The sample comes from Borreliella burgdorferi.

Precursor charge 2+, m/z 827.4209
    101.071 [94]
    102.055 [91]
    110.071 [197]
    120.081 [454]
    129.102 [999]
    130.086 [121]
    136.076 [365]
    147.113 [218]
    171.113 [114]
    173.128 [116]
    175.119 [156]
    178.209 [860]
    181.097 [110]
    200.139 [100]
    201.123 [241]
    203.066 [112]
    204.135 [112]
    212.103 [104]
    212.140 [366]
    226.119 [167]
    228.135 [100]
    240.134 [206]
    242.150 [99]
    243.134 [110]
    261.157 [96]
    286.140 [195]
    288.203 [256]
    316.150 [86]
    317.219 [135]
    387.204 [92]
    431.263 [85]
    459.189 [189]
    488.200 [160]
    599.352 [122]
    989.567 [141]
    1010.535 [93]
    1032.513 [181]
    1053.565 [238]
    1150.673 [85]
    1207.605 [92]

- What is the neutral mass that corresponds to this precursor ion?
  Mass (neutral) 1652.827 Da, computed as (m/z − 1.00728) × 2.

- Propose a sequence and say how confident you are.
  SDLGDISILM(ox)FEIGK
Posterior probability: 0.99

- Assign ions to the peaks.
  147.113 y1 | 204.135 y2 | 317.219 y3 | 1053.565 y9 | 203.066 b2 | 316.150 b3 | 488.200 b5 | 129.102 y1-H2O | 130.086 y1-NH3 | 989.567 y9-CH4SO | 286.140 internal-DLG | 102.055 immonium E | 120.081 immonium F